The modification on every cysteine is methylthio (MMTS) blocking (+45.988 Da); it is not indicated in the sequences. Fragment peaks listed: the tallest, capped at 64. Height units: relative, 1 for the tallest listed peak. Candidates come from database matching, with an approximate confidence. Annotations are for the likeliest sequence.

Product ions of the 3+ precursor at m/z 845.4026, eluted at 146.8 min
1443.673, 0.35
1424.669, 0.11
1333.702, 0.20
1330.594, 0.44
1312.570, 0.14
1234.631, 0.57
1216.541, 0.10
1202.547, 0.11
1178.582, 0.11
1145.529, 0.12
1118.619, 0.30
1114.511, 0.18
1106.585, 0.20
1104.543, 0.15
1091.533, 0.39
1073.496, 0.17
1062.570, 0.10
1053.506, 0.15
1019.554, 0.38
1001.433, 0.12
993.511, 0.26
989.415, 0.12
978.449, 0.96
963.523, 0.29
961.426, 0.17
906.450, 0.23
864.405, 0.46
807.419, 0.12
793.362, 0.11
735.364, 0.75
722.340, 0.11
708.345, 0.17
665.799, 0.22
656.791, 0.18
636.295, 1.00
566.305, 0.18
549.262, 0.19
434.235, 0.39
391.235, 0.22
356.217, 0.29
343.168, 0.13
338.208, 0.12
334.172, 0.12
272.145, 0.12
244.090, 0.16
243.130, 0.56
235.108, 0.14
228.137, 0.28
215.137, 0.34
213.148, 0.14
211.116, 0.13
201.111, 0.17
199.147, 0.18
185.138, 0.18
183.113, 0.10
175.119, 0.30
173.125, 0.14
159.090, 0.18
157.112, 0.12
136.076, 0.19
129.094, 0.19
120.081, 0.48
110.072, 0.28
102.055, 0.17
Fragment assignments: y1 at 175.119, y4 at 434.235, y5 at 549.262, y6 at 636.295, y7 at 735.364, y8 at 864.405, y9 at 978.449, y10 at 1091.533, b2 at 228.137, b9 at 1001.433, b10 at 1114.511, b12 at 1330.594, b12 2+ at 665.799, b13 at 1443.673, b13 2+ at 722.340, y9-NH3 at 961.426, y21-NH3 2+ at 1145.529, y22-NH3 2+ at 1202.547, b12-H2O at 1312.570, b12-H2O 2+ at 656.791, internal ELL-H2O at 338.208, internal ELL at 356.217, E immonium at 102.055, H immonium at 110.072, Y immonium at 136.076
ID: LNDDYVHSGLSELLNEVSN(deam)STAR (almost certain, 99%)
Elemental formula: C106H168N30O42; Precursor error: -2.9 ppm; Explained intensity: 50%; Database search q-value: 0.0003; Protein: Serpin H1 (SERPINH1, P13731); Organism: Gallus gallus

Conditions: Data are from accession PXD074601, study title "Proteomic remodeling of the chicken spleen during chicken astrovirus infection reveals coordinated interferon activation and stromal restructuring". This sample is of Gallus gallus origin. Recorded for this sample: strain: specific-pathogen-free White Leghorn; material: spleen; time: 4 days post-infection. The protein sample was treated with trypsin for digestion. The peptides were measured on Q Exactive.